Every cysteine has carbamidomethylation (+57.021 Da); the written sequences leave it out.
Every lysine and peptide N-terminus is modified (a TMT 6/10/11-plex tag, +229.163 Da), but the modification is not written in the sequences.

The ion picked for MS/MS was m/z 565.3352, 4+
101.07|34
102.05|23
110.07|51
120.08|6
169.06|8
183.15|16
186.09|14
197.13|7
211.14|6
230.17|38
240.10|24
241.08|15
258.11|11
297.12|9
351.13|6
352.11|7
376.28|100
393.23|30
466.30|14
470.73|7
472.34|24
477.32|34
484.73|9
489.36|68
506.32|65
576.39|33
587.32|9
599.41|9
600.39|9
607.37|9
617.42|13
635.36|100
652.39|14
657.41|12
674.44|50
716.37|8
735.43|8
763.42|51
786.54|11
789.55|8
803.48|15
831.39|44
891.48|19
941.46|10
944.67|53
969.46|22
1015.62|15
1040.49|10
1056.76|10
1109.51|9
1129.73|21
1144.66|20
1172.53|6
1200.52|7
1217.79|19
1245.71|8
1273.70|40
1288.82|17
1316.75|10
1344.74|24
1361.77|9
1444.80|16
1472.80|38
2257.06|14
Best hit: GELEKEEAQPIVTK, 0.99
Formula: C92[13C]12H175N20[15N]3O31
Monoisotopic mass: 2257.3138 Da
Bond coverage: 8 of 13
Protein: Heterogeneous nuclear ribonucleoprotein U-like protein 2 (HNRNPUL2, Q1KMD3)
Protein positions: 611-624
Species: Homo sapiens
Precursor neutral mass: 2257.312 Da
Cleavage: one end was not made by the enzyme
Order not fixed by the main ion series: G1-K5, P10-I11
Identified fragments: 376.28 y1 | 1273.70 b7 | 1472.80 b9 | 230.17 whole tag | 101.07 Imm-Q | 477.32 y2 | 576.39 y3 | 1344.74 b8 | 102.05 Imm-E | 1144.66 b6 | 1444.80 a9 | 1015.62 b5 | 786.54 y5 | 1316.75 a8 | 600.39 internal LEK | 1245.71 a7

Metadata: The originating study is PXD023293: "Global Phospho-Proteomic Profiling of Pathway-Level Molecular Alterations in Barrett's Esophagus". Organism: Homo sapiens. Proteins were proteolysed with trypsin. Instrument for these spectra: Q Exactive HF-X. Charge deconvolution was applied to those fragments whose charge was readable.